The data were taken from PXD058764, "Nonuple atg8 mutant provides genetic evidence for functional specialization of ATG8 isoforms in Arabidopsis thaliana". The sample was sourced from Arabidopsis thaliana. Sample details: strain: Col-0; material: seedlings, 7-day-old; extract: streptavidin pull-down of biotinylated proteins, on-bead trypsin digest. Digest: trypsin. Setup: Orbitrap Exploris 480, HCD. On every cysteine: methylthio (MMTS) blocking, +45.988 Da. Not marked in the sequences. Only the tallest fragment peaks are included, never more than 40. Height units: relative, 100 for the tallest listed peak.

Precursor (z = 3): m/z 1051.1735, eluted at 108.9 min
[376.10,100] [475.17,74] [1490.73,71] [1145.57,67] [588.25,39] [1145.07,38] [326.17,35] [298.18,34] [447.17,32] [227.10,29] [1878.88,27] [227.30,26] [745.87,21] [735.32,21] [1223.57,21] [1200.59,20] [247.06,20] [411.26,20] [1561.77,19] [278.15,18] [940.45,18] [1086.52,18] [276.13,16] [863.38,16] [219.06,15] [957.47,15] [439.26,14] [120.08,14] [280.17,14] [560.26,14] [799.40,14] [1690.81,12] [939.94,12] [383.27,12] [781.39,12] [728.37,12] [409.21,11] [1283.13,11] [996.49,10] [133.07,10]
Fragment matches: b3 at 376.10 | b4 at 475.17 | y13 at 1490.73 | y21^2 13C at 1145.57 | b5 at 588.25 | y21^2 at 1145.07 | internal-PEV at 326.17 | internal-PSL at 298.18 | a4 at 447.17 | internal-PE at 227.10 | y17 at 1878.88 | y13^2 at 745.87 | b6 at 735.32 | y10 at 1223.57 | y22-NH3^2 at 1200.59 | b2 at 247.06 | internal-PSLI at 411.26 | y14 at 1561.77 | y2 at 278.15 | y8-NH3 at 940.45 | y9 at 1086.52 | internal-FQ at 276.13 | b7 at 863.38 | a2 at 219.06 | y8 at 957.47 | internal-PEVL at 439.26 | imm(F) at 120.08 | internal-PSL-H2O at 280.17 | a5 at 560.26 | y15 at 1690.81 | y17^2 at 939.94 | y14^2 at 781.39 | y18^2 at 996.49
Peptide call: CPEVLFQPSLIGMEAPGIHETTYNSIMK (99%)
Precursor mass error: +2.8 ppm | Bond coverage: 15 of 27 | Species: Arabidopsis thaliana | Observed mass: 3150.499 Da